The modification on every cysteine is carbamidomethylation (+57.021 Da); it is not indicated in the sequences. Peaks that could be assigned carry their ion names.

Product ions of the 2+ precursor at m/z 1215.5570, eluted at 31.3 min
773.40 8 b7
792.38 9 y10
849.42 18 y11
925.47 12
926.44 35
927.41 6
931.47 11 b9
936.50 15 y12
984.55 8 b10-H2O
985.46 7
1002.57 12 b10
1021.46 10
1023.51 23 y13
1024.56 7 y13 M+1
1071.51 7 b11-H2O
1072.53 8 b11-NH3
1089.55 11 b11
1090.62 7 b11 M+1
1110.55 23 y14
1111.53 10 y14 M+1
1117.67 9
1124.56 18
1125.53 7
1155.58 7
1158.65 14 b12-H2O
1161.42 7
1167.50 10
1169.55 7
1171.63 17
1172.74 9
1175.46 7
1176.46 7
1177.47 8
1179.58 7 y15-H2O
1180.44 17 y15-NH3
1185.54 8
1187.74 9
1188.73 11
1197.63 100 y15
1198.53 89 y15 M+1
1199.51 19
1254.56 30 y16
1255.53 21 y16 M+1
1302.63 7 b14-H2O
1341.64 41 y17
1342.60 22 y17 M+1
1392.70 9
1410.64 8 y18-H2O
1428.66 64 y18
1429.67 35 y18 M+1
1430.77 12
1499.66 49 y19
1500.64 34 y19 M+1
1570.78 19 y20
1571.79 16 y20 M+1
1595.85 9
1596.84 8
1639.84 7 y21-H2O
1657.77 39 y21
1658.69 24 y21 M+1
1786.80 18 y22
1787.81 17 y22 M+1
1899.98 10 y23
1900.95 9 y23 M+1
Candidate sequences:
* LMSAQLESAASSGSSSSGGSGSGSAAAK (99%)
Modified residues: none; Elemental formula: C94H160N30O43S; Calculated mass: 2429.0976 Da; Intensity explained: 77%; Cleavages seen: 14 of 27; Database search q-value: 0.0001; Measured neutral mass: 2429.099 Da

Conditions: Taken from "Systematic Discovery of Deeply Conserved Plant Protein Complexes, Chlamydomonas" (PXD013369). Derived from Chlamydomonas reinhardtii. Experimental condition: run type: fraction series; material: whole cells; fraction: 50. For digestion, trypsin was used. Fragmentation = CID. The fragment scans are low resolution (about ±0.5 m/z).